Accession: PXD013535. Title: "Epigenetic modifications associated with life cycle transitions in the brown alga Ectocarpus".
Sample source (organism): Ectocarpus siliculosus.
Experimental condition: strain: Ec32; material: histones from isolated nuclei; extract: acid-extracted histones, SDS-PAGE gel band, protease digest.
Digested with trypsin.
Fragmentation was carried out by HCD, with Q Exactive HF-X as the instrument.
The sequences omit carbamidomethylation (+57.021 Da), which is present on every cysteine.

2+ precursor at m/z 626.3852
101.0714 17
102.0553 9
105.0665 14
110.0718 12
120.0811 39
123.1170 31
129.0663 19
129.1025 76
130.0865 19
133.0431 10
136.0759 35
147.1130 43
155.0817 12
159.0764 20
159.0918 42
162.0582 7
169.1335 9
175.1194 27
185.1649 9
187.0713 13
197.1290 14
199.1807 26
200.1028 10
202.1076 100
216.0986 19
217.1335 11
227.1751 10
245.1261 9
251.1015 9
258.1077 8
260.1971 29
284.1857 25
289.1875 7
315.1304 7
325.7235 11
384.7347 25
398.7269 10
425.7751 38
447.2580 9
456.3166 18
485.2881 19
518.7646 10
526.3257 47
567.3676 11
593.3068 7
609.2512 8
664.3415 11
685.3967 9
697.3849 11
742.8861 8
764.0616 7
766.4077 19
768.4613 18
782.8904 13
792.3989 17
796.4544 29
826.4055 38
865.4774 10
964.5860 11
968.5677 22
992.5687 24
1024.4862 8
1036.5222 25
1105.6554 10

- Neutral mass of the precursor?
  Subtract 1.00728 from the m/z and multiply the result by 2: 1250.756 Da.

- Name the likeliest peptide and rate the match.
  RLPQAMVPVLK (very high)

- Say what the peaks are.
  [(129.1025, "y1-H2O+"), (147.1130, "y1+"), (796.4544, "b7+"), (260.1971, "y2+"), (992.5687, "b9+"), (130.0865, "y1-NH3+"), (456.3166, "y4+"), (101.0714, "Q immonium"), (697.3849, "b6+"), (398.7269, "b7++"), (1105.6554, "b10+"), (447.2580, "b8++")]
Probably co-isolated: SQPFQAFAAER (2+), giving y1+ 175.1194, b2+ 216.0986, y5+ 593.3068, y6+ 664.3415, y7+ 792.3989, y9+ 1036.5222